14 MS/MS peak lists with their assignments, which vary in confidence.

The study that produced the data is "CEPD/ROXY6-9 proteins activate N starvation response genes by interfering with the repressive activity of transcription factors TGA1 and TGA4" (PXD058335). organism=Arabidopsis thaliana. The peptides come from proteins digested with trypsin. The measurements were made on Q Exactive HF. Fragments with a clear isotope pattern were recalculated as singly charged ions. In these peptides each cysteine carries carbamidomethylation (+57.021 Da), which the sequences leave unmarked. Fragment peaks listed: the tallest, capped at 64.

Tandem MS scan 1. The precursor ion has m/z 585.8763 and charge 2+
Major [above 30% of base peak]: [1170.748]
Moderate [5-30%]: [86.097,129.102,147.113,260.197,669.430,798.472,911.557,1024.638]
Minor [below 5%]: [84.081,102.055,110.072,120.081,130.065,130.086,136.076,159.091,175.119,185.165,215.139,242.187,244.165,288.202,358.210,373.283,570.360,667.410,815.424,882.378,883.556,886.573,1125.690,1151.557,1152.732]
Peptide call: DALKKLELLK
Match confidence: likely
What each peak is: y(1) at 147.113, y(2) at 260.197, y(3) at 373.283, b(6) at 669.430, b(7) at 798.472, b(8) at 911.557, b(9) at 1024.638, y(1)-H2O at 129.102, y(1)-NH3 at 130.086, y(2)-H2O at 242.187, a(8) at 883.556, precursor at 1170.748, imm(K-NH3) at 84.081, imm(L/I) at 86.097, imm(E) at 102.055

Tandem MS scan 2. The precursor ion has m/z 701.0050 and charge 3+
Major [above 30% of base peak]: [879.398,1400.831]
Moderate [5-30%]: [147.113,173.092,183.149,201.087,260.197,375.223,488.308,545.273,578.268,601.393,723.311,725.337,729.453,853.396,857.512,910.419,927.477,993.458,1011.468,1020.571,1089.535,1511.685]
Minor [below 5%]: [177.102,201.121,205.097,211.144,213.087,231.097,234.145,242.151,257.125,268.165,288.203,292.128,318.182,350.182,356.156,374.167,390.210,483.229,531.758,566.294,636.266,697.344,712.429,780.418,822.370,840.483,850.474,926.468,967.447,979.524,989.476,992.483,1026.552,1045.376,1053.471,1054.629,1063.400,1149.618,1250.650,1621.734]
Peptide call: no confident match

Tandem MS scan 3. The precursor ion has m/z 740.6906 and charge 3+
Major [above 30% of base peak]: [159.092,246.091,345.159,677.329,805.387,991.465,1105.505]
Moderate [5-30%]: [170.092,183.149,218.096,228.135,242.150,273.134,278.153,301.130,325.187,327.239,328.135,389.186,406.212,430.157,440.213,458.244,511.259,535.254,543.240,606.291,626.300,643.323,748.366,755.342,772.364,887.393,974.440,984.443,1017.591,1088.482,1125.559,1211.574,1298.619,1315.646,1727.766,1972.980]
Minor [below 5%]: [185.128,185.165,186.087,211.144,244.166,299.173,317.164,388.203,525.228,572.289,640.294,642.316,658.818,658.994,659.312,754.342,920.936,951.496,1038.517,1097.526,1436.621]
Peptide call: no peptide assigned

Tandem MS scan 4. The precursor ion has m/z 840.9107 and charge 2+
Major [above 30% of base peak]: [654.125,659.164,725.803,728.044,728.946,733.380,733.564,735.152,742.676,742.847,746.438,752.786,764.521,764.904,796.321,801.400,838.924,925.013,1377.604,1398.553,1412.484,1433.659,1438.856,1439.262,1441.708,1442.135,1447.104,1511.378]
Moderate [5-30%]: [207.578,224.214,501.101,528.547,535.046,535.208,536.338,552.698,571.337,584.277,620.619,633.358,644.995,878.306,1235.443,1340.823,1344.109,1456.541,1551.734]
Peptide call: no reliable match

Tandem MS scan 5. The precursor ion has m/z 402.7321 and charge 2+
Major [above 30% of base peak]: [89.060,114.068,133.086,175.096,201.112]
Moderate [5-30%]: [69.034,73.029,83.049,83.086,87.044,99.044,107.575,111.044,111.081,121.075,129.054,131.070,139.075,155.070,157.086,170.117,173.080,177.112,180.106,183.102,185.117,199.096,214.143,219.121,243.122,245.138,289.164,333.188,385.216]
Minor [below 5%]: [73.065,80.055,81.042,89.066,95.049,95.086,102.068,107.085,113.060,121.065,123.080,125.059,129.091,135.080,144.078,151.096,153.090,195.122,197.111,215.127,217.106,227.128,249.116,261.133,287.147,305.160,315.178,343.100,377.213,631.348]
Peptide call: unknown

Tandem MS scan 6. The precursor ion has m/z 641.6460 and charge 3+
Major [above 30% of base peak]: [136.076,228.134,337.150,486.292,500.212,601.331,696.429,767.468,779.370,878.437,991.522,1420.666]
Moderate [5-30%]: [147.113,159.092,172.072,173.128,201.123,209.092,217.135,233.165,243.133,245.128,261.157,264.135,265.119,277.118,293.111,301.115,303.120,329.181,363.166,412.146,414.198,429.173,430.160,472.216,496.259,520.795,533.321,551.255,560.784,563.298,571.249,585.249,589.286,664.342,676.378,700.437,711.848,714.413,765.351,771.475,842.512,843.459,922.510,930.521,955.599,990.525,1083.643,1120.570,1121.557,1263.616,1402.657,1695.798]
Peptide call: not identified

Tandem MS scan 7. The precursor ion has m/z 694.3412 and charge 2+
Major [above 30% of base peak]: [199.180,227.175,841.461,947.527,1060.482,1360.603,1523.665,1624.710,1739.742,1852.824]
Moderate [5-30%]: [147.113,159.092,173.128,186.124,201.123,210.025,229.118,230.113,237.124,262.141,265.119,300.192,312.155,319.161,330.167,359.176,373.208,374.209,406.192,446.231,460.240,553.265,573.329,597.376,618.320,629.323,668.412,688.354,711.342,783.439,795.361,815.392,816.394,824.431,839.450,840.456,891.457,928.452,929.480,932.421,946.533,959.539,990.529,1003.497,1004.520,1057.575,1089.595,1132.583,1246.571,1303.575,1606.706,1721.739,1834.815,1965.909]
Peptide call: SLEEFPQPSEPK
Match confidence: likely
What each peak is: y(1) at 147.113, y(3) at 373.208, y(4) at 460.240, y(8) at 929.480, b(2) at 201.123, b(3) at 330.167, b(3)-H2O at 312.155, a(2) at 173.128

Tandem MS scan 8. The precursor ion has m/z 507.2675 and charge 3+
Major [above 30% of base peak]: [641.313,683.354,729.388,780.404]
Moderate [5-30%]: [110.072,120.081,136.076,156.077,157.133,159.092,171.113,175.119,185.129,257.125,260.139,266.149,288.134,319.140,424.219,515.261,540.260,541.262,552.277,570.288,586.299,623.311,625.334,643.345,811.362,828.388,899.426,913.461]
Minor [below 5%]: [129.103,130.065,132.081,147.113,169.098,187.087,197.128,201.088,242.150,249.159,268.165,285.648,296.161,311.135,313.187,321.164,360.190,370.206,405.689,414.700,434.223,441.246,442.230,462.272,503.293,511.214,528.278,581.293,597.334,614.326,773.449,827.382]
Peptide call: not identified

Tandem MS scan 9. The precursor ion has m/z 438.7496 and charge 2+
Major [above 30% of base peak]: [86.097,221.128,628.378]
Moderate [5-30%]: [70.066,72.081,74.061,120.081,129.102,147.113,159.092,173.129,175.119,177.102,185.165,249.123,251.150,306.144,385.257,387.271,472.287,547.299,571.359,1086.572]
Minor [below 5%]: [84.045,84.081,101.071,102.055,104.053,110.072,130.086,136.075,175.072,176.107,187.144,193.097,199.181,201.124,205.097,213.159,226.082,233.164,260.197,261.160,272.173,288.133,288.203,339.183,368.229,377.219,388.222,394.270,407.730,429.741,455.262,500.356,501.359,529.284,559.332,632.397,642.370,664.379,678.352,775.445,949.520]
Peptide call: no peptide assigned

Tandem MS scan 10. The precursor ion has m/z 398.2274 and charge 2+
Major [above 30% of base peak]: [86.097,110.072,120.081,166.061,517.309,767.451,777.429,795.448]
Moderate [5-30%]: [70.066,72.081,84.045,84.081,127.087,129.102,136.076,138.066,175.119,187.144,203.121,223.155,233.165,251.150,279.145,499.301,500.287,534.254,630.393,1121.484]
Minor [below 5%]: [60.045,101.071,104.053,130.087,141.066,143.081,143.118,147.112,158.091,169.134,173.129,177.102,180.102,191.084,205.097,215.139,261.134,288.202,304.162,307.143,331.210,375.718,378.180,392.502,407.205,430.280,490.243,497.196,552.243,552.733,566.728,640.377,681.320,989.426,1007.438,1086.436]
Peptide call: unknown

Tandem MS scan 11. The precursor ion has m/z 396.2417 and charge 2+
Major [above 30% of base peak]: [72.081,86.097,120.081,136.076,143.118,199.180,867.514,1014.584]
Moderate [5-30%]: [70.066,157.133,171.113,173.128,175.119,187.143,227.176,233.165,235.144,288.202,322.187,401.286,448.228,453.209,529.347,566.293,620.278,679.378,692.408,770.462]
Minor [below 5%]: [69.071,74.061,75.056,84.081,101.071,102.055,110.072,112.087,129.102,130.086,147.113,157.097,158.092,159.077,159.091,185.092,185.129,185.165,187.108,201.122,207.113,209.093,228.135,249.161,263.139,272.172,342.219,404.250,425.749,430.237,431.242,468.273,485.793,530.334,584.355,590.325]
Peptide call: VYGALLR
Match confidence: likely
What each peak is: y(1) at 175.119, y(2) at 288.202, y(3) at 401.286, y(5) at 529.347, y(6) at 692.408, b(2) at 263.139, y(1)-NH3 at 158.092, a(2) at 235.144, imm(V) at 72.081, imm(L/I) at 86.097, imm(R-NH3) at 112.087, imm(Y) at 136.076

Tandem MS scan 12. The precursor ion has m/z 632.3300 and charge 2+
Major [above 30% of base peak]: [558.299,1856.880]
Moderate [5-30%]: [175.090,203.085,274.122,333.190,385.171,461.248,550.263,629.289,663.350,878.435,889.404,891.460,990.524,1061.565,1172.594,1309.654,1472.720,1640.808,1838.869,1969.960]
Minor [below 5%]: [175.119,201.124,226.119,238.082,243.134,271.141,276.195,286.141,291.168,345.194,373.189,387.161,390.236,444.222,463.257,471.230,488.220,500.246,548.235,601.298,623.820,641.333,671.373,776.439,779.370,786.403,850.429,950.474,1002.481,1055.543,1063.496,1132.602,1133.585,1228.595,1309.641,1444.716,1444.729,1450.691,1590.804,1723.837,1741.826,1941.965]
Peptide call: MAAVDILCVGSK
Match confidence: confident
Monoisotopic mass: 1262.6363 Da; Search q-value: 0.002
What each peak is: y(3) at 291.168, y(4) at 390.236, y(5) at 550.263, y(6) at 663.350, y(7) at 776.439, y(8) at 891.460, y(9) at 990.524, y(10) at 1061.565, y(11) at 1132.602, b(2) at 203.085, b(3) at 274.122, b(4) at 373.189, b(5) at 488.220, b(6) at 601.298, y(11)-NH3^2 at 558.299, a(2) at 175.090, a(4) at 345.194, precursor-NH3^2 at 623.820, int AVD at 286.141

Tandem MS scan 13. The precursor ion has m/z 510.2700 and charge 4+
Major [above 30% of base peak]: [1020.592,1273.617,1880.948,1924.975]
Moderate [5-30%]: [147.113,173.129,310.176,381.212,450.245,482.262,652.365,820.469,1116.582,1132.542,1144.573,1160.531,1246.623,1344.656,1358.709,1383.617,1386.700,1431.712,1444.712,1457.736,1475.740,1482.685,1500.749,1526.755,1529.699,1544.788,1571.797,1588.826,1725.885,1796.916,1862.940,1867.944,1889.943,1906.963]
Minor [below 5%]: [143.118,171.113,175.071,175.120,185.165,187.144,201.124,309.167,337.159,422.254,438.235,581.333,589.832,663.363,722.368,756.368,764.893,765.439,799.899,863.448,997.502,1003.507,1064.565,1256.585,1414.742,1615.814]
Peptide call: unknown

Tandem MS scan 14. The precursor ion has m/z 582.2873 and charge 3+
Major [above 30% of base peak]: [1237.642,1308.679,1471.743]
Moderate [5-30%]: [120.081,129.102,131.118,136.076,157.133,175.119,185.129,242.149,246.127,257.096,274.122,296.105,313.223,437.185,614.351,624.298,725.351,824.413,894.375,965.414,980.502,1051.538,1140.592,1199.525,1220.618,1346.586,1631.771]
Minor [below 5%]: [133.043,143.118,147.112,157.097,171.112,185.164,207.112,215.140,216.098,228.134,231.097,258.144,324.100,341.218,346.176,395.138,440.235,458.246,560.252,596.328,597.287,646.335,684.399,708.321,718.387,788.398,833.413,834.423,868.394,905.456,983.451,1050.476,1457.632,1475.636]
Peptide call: LCYAPPSQVDRPWR
Match confidence: probable
Monoisotopic mass: 1743.8515 Da; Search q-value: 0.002
What each peak is: y(1) at 175.119, y(3) at 458.246, y(4) at 614.351, y(9) at 1140.592, y(10) at 1237.642, y(11) at 1308.679, y(12) at 1471.743, y(13) at 1631.771, b(2) at 274.122, b(3) at 437.185, y(10)-NH3 at 1220.618, y(11)-NH3^2 at 646.335, a(2) at 246.127, int SQ at 216.098, int QV at 228.134, int CY-CO at 296.105, int CY at 324.100, int CYA at 395.138, int PPSQVD at 624.298, imm(C(cam)) at 133.043, imm(Y) at 136.076